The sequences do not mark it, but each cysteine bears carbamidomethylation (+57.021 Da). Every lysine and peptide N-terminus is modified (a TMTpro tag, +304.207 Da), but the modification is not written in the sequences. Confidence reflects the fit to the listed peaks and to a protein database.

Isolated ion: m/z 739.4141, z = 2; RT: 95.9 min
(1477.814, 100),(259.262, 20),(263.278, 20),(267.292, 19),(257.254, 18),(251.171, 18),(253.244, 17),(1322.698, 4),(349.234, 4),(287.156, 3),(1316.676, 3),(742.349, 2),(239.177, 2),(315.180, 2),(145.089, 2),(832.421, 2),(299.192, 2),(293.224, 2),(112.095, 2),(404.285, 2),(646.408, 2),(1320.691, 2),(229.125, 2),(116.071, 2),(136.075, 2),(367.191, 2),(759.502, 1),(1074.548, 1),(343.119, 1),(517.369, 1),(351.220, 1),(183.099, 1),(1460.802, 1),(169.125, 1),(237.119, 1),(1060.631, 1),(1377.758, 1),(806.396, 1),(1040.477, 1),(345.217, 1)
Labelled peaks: y7 (832.421) | y9 +LE (1074.548) | b1 +V (404.285) | b2 +L (517.369) | b3 +E (646.408) | b4 +L (759.502) | b7 +TAE (1060.631)
Sequence: VLELTAENER
Match probability: 90%
PTMs: only the fixed ones | Share of listed intensity explained: 4% | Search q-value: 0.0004 | From protein: CCAAT/enhancer-binding protein (A0A8C2LE83) | Measured neutral mass: 1476.814 Da | Residues whose order the peaks leave open: T5-E7, N8-R10

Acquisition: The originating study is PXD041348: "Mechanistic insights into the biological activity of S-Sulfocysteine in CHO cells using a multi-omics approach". The sample material stems from Cricetulus griseus. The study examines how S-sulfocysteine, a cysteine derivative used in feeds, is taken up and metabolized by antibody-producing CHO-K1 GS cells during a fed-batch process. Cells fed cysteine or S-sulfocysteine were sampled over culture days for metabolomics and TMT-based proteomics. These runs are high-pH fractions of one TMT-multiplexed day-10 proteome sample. Sample conditions: run type: fraction series; strain: CHO-K1 GS; material: cells; extract: tryptic peptides, high pH reversed-phase fraction; fraction: fraction 1. Digested with trypsin. Acquisition was done on timsTOF Pro.